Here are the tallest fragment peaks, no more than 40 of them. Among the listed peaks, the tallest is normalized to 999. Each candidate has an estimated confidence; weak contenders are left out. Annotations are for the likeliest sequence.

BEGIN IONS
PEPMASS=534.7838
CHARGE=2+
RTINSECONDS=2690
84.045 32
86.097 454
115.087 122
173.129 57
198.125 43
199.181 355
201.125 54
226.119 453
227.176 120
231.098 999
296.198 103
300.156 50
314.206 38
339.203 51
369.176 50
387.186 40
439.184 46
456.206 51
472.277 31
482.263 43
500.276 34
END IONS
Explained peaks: 231.098 = y2 +PD, 456.206 = y4 +PQ, 227.176 = b2 +LI, 314.206 = b3 +S, 439.184 = y4-NH3, 296.198 = b3-H2O, 199.181 = a2, 173.129 = int. IS-CO, 198.125 = int. PQ-CO, 201.125 = int. IS, 226.119 = int. PQ, 300.156 = int. IGE, 387.186 = int. SIGE, 84.045 = immonium E-H2O, 86.097 = immonium L/I
Best candidate: LISIGEPQPD
Confidence: likely, 70%
Precursor neutral mass: 1067.553 Da

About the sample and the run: The origin of the sample is Bacillus subtilis subsp. subtilis str. 168. Conditions of this sample: strain: 168; material: affinity pull-down eluate; extract: SDS-PAGE gel band, in-gel trypsin digest. Digestion enzyme: trypsin. The spectra were recorded with HCD fragmentation.